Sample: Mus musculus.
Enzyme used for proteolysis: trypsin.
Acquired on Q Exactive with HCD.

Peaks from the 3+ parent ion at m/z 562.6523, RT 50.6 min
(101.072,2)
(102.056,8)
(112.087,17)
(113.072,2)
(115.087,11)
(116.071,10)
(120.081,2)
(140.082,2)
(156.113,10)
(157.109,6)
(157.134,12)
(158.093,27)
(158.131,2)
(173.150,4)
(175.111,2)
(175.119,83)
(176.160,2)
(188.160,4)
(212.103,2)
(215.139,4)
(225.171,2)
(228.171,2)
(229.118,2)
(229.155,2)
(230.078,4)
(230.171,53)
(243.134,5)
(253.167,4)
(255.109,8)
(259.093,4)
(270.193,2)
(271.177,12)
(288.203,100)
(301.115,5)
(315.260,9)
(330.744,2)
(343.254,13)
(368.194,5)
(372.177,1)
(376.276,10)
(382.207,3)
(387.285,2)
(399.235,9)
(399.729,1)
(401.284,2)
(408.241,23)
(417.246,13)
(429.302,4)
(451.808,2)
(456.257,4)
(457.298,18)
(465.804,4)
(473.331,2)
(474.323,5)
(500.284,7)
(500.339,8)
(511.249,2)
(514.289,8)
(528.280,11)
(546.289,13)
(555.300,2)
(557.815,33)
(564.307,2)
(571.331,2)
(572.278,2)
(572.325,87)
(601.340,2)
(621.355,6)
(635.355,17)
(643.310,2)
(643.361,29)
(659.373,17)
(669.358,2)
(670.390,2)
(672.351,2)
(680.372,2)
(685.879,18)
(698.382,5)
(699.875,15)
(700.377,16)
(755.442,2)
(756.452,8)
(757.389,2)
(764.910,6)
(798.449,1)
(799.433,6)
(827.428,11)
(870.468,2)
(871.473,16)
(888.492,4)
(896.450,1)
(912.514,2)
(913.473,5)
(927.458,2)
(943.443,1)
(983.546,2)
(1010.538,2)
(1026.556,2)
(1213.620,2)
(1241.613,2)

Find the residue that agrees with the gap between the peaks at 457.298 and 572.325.
It works out to 115.027, which fits aspartate (D) (residue mass 115.027).

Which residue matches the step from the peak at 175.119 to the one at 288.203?
The gap comes to 113.084. The residue that fits is leucine or isoleucine (L/I), residue mass 113.084.

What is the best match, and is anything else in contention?
[TMT6plex]-LNDALDRLEELR
Assignment confidence: 0.99
Alternatives: none

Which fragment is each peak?
102.056 imm E, 112.087 imm R-NH3, 157.109 y1-H2O+, 158.093 y1-NH3+, 175.119 y1+, 215.139 internal-LE-CO, 229.118 internal-LD, 230.078 internal-ND, 230.171 tag ion, 243.134 internal-LE, 259.093 internal-EE, 270.193 y2-H2O+, 271.177 y2-NH3+, 288.203 y2+, 301.115 internal-NDA, 315.260 a1+, 343.254 b1+, 372.177 internal-LEE, 399.235 y3-H2O+, 399.729 y6-NH3++, 408.241 y6++, 417.246 y3+, 429.302 a2+, 456.257 internal-ALDR, 457.298 b2+, 514.289 b7++, 528.280 y4-H2O+, 546.289 y4+, 555.300 b3-NH3+, 557.815 y9++, 572.325 b3+, 635.355 b9++, 643.361 b4+, 659.373 y5+, 672.351 y11++, 699.875 b10++, 700.377 b10++ isotope, 756.452 b5+, 798.449 y6-NH3+, 871.473 b6+, 913.473 y7-NH3+, 1026.556 y8-NH3+

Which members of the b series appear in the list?
b1, b2, b3, b4, b5, b6, b7, b9 and b10.

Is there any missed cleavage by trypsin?
1 altogether: after R7.